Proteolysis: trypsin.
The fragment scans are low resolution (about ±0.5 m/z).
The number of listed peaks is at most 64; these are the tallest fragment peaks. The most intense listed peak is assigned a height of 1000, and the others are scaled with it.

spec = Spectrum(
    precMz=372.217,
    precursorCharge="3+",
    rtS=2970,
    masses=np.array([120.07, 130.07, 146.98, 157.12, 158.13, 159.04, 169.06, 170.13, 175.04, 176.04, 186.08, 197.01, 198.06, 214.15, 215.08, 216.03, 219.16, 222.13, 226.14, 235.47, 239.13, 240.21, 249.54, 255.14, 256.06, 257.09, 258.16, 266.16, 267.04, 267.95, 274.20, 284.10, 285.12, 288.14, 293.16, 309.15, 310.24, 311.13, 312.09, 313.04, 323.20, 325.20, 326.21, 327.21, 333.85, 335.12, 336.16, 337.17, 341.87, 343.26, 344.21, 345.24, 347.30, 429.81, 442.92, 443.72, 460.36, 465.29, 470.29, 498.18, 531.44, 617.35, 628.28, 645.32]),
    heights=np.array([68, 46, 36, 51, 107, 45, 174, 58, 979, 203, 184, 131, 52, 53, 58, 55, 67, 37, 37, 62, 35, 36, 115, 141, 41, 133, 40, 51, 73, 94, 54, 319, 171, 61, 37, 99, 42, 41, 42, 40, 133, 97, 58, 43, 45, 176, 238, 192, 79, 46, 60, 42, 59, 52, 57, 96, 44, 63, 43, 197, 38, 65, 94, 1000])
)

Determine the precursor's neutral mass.
Evaluating 3 × (m/z − 1.00728) gives 1113.629 Da.

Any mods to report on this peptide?
No modification to report.

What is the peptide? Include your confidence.
ANAIQFVPVR
Match confidence: very high

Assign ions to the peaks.
| m/z | ion |
|---|---|
| 120.07 | imm(F) |
| 157.12 | y1-18 |
| 158.13 | a2 or y1-17 |
| 169.06 | b2-17 |
| 175.04 | y1 |
| 186.08 | b2 |
| 239.13 | b3-18 |
| 249.54 | b5^2 |
| 257.09 | b3 |
| 274.20 | y2 |
| 309.15 | y5^2 |
| 323.20 | b6^2 |
| 429.81 | y7^2 |
| 465.29 | y8^2 |
| 470.29 | y4 |
| 498.18 | b5 |
| 617.35 | y5 |
| 628.28 | b6-17 |
| 645.32 | b6 |

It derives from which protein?
Leucine-rich repeat transmembrane neuronal protein 1 (Lrrtm1, Q8K377, Mus musculus), residues 170 to 179; it is shared, with other genes numbering 1.

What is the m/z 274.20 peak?
The m/z 274.20 peak is y2, meaning the last 2 residues (VR), charge 1+.

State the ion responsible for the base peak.
m/z 645.32 = b6; the first 6 residues (ANAIQF), charge 1+.